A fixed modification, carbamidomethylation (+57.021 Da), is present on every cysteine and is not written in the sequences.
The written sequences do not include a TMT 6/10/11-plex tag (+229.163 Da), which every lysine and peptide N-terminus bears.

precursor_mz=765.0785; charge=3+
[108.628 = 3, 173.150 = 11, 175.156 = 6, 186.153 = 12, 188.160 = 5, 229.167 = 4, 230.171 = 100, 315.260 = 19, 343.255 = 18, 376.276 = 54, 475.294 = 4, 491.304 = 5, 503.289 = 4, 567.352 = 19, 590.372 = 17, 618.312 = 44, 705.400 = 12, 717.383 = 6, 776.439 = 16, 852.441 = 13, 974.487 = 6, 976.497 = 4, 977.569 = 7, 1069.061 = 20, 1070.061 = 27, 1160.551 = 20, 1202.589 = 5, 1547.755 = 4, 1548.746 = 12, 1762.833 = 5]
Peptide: ICDVQEADKADVDK
Probability correct: 0.99
Mods: only the fixed ones; Theoretical neutral mass: 2292.2240 Da; Bond coverage: 11 of 13; Order not shown by the fragments: Q5-E6, A7-D8
Peak assignments:
* 230.171 = whole tag
* 376.276 = y1
* 618.312 = b3
* 1160.551 = b8
* 315.260 = a1
* 567.352 = y6^2
* 343.255 = b1
* 590.372 = y3
* 776.439 = y5
* 852.441 = b11^2
* 705.400 = y4
* 717.383 = b4
* 974.487 = b6
* 491.304 = y2
* 475.294 = a2
* 503.289 = b2

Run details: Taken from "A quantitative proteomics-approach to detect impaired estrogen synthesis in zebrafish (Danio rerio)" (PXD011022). The sample analysed here came from Danio rerio. The sample: material: testis; time: 21 days exposure. Peptides were produced with trypsin as the protease. Note that the instrument was Q Exactive.